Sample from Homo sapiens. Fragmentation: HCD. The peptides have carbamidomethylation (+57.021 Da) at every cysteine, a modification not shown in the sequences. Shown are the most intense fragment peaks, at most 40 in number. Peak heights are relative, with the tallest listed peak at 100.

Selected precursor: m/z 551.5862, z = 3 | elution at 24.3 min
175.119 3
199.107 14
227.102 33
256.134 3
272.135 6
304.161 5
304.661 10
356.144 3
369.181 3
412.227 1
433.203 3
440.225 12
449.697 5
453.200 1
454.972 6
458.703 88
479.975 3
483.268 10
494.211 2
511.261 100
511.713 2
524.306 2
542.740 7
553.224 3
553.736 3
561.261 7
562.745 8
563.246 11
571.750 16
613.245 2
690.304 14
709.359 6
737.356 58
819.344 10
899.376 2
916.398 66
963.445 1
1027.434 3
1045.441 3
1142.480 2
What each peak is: 175.119 = y1 +R, 304.161 = y2 +E, 433.203 = y3 +E, 561.261 = y4 +Q, 690.304 = y5 +E, 819.344 = y6 +E, 916.398 = y7 +P, 458.703 = y7++, 1045.441 = y8 +E, 571.750 = y9++ +P, 272.135 = b2 +RD, 440.225 = b4 +PA, 511.261 = b5 +A, 256.134 = b5++, 304.661 = b6++ +P, 737.356 = b7 +E, 963.445 = b9 +PE, 899.376 = y7-NH3, 449.697 = y7-H2O++, 1027.434 = y8-H2O, 562.745 = y9-H2O++, 412.227 = a4, 483.268 = a5, 709.359 = a7, 199.107 = internal-PE-CO, 227.102 = internal-PE, 356.144 = internal-EPE, 453.200 = internal-PEPE, 613.245 = internal-PEEQE, 563.246 = y9-H2O++ 13C
Best hit: RDPAAPEPEEQEER, 99%
Modified residues: none
Bond coverage: 11 of 13
Protein: Ubiquitin-conjugating enzyme E2 E3 (UBE2E3, Q969T4)
Location: 25-38
Observed mass: 1651.737 Da
Order not fixed by the main ion series: R1-D2, P3-A4